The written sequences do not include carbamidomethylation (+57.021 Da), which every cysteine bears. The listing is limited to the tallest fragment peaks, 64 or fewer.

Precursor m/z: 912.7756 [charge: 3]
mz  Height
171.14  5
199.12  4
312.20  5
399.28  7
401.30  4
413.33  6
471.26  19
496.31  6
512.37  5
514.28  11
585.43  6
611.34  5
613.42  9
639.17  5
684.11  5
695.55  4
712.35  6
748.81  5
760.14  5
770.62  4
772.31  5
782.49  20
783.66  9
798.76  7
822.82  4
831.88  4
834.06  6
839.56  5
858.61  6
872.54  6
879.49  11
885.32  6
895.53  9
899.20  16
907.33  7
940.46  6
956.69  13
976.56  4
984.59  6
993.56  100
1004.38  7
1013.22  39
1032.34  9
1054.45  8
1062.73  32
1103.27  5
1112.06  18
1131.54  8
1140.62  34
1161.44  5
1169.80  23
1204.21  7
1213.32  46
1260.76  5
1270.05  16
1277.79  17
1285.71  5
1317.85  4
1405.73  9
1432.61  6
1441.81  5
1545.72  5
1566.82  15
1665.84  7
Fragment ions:
171.14,a2
199.12,b2
312.20,b3
399.28,b4
471.26,y4
496.31,b5-H2O
514.28,b5
613.42,b6
712.35,b7
782.49,y7
783.66,y7 isotope
872.54,b15^2
879.49,y8-NH3 or y23^3
899.20,y15^2
940.46,b9
956.69,y16^2
976.56,y9-NH3
993.56,y9
1013.22,y17^2
1062.73,y18^2
1103.27,y19-H2O^2
1112.06,y19^2
1140.62,y10
1169.80,y20^2
1204.21,y21-H2O^2
1213.32,y21^2
1270.05,y22^2
1277.79,y11
1441.81,b13-H2O
1566.82,y13
1665.84,y14
ID: TPLSDVVLDMVCEHFPNPVDAQPR
Est. probability: 99%
Mods: only the fixed ones; Molecular formula: C119H186N32O38S2; Calculated mass: 2735.3047 Da; Share of listed intensity explained: 73%; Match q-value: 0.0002; Neutral mass: 2735.305 Da; Order not shown by the fragments: T1-P2, C12-E13, P16-N17, P18-D20, A21-R24

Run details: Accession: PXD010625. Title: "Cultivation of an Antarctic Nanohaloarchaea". Sample conditions: run type: fraction series; organism: Candidatus Nanohaloarchaeum antarcticus with Halorubrum lacusprofundi (enrichment co-culture); material: cells (whole cell protein extract); extract: SDS-PAGE gel slice, in-gel trypsin digest; fraction: gel slice 95-175 kDa. Protease: trypsin. Run on Orbitrap Fusion Lumos. Expect fragment mass errors of up to 0.5 m/z.